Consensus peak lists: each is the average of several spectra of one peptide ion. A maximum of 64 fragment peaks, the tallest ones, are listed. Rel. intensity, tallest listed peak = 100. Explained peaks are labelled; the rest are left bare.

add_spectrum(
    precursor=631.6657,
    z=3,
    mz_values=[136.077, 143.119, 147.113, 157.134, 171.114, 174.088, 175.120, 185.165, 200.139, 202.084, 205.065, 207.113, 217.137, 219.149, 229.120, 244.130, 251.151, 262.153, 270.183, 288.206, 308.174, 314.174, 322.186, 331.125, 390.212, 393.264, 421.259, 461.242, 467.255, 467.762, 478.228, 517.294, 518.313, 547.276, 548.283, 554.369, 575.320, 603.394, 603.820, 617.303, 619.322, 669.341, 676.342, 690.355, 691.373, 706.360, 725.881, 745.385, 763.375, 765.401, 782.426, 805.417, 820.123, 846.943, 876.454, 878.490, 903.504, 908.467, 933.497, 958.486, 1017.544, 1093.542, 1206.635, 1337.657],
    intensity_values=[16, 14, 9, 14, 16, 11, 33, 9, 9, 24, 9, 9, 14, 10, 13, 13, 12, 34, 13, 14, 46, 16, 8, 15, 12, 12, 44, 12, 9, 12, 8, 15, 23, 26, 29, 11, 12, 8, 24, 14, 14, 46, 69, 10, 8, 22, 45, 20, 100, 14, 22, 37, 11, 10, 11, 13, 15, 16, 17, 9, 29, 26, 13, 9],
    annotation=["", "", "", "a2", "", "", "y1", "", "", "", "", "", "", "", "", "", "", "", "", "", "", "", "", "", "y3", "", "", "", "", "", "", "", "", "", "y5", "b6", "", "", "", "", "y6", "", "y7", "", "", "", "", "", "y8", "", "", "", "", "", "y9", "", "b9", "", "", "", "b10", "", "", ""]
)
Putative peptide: ALKGAISFDNLSGASASQR (prob. 0.99)
Modifications: none
Molecular formula: C80H133N25O28
Bond coverage: 9 of 18
Taxon: Escherichia coli

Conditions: The analysed material came from Escherichia coli. Method used for fragmentation: HCD.